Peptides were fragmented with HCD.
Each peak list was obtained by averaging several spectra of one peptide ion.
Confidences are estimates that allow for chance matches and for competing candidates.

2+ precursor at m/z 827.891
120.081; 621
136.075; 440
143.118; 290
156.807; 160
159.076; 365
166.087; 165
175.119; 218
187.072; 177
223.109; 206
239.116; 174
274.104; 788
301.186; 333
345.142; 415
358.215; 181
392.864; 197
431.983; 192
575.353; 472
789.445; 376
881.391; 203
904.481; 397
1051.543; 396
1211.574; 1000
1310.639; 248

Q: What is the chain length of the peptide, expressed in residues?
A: The peptide is 15 residues long.

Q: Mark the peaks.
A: 175.119 = y1 +R, 575.353 = y5, 789.445 = y7 +VD, 904.481 = y8 +D, 1051.543 = y9 +F, 1211.574 = y10 +C(cam), 1310.639 = y11 +V, 159.076 = b2 +SA, 274.104 = b3 +D, 345.142 = b4 +A, 187.072 = internal AD, 120.081 = immonium F

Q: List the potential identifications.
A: SADAVC(cam)FDVDSTVIR, secure

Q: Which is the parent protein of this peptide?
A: Phosphoserine phosphatase (PSPH, P78330), residues 13 to 27.

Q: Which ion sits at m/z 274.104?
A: What appears at m/z 274.104 is b3, namely the first 3 residues (SAD), charge 1+.

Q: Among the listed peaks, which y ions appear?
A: y1, y5, y7, y8, y9, y10 and y11.

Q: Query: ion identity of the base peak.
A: The annotation at m/z 1211.574 is y10, which stands for the last 10 residues (CFDVDSTVIR), charge 1+.